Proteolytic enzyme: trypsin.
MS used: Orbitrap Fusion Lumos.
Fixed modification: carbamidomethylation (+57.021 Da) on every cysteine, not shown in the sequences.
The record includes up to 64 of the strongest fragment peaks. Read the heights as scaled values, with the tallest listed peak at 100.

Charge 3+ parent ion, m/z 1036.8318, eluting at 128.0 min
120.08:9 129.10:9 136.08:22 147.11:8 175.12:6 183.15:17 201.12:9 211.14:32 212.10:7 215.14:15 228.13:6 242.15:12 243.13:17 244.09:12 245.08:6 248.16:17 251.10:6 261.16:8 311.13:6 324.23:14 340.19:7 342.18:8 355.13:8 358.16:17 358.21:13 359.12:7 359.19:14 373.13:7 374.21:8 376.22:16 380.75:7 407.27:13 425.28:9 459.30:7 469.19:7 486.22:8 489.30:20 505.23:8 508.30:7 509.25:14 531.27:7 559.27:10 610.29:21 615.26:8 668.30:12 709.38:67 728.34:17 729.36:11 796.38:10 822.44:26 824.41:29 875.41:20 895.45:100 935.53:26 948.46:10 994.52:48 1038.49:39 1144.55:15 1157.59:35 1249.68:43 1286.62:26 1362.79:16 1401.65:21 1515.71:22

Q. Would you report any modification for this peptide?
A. No, nothing to report.

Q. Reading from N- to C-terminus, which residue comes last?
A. Lysine, K.

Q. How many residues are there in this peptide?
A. Length: 26 residues.

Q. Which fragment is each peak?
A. 147.11: y1, 248.16: y2, 376.22: y3, 489.30: y4, 709.38: y6, 824.41: y7, 895.45: y8, 994.52: y9, 1157.59: y10, 1286.62: y11, 1401.65: y12, 1515.71: y13, 243.13: b2, 486.22: b4, 615.26: b5, 728.34: b6, 875.41: b7, 1038.49: b8, 129.10: y1-H2O, 358.21: y3-H2O, 359.19: y3-NH3, 469.19: b4-NH3, 215.14: a2, 183.15: int PL-CO, 211.14: int PL, 242.15: int IQ, 244.09: int QD, 245.08: int DE, 261.16: int LF, 324.23: int PLI, 355.13: int EQD-H2O, 358.16: int DEL, 359.12: int NDE, 373.13: int EQD, 374.21: int YPL, 425.28: int PLIT, 505.23: int DELF, 120.08: immonium F, 136.08: immonium Y

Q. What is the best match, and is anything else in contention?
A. IEQDELFYPLITMNDEYVADGYIQTK
Confidence: very high, 99%
Other contenders: none

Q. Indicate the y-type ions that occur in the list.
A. y1, y2, y3, y4, y6, y7, y8, y9, y10, y11, y12 and y13.

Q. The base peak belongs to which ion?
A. That peak, m/z 895.45, is y8: the last 8 residues (ADGYIQTK), charge 1+.

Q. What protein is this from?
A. Disulfide oxidoreductase (SAMEA4552975_00976, A0AAN2D5X0), residues 69 to 94 (not unique: other genes encoding it, 6).

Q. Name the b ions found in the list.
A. b2, b4, b5, b6, b7 and b8.